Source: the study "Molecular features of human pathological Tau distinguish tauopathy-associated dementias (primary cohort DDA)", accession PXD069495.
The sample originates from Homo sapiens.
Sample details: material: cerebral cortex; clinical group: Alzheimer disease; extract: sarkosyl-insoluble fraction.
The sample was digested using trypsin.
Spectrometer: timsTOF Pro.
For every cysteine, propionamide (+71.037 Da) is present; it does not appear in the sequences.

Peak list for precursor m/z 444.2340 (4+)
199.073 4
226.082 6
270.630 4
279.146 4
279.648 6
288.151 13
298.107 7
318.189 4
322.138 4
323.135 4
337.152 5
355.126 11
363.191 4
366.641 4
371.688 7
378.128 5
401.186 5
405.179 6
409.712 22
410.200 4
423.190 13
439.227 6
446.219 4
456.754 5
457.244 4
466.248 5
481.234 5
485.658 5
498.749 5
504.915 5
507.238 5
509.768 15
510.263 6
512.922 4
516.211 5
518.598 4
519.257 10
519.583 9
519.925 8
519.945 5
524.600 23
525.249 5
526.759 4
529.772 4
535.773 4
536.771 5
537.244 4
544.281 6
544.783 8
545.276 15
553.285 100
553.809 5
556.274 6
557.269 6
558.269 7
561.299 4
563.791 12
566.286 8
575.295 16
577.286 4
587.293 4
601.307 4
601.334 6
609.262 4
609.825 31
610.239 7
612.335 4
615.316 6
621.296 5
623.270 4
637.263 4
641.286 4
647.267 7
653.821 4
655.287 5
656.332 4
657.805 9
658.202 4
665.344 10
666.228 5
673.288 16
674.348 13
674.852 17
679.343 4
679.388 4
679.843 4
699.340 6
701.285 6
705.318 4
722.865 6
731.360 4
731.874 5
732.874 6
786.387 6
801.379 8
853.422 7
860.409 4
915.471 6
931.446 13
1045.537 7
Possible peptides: {"AIQNEISSLKDERDR": "near certain, 99%"}
Modifications: none | Mass error: +2.9 ppm | Share of listed intensity explained: 44% | Cleavages seen: 8 of 14 | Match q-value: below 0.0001 | Protein match: Isoform 8 of Plectin (PLEC, Q15149-8)
Peak identities:
575.295  y4
288.151  y4++
409.712  y6++
466.248  y7++
509.768  y8++
553.285  y9++
609.825  y10++
674.348  y11++
731.360  y12++
556.274  b5
557.269  y4-H2O
558.269  y4-NH3
279.146  y4-H2O++
673.288  y5-NH3
337.152  y5-NH3++
801.379  y6-NH3
457.244  y7-H2O++
544.281  y9-H2O++
601.307  y10-NH3++
665.344  y11-H2O++
722.865  y12-NH3++
786.387  y13-H2O++
410.200  b4-NH3
656.332  b12-NH3++
544.783  y9-H2O++ isotope
674.852  y11++ isotope